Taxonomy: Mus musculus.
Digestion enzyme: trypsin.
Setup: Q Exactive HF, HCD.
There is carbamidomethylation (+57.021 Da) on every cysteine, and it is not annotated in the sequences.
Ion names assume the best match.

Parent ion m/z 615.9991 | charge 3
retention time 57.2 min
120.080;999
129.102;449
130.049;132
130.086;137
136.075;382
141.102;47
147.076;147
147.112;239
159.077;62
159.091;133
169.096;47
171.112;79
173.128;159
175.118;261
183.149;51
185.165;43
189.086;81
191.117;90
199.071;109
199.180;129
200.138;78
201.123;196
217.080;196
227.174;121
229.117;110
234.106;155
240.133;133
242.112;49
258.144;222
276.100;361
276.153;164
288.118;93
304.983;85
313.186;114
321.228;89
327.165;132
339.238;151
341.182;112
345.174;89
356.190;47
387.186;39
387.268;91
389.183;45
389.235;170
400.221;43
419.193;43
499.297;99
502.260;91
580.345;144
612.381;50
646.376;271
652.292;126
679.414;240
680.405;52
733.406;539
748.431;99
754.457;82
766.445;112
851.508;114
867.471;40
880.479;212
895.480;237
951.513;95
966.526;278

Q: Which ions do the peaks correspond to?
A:
y1 147.112
y2 276.153
y3 389.235
y6 646.376
y7 733.406
y8 880.479
y9 951.513
b3 339.238
b6 580.345
b7 679.414
b8 766.445
b9 895.480
b10 966.526
y1-H2O 129.102
y1-NH3 130.086
y2-H2O 258.144
b3-H2O 321.228
b8-H2O 748.431
GT internal 159.077
TV-CO internal 173.128
SE-CO internal 189.086
SE-H2O internal 199.071
TV internal 201.123
SE internal 217.080
PSG internal 242.112
SEA internal 288.118
PSGV internal 341.182
SGTV internal 345.174
VSEA internal 387.186
F immonium 120.080

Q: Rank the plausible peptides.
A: KPLPSGVSEAFSGTVIEK - 99%

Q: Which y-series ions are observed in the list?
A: y1, y2, y3, y6, y7, y8 and y9.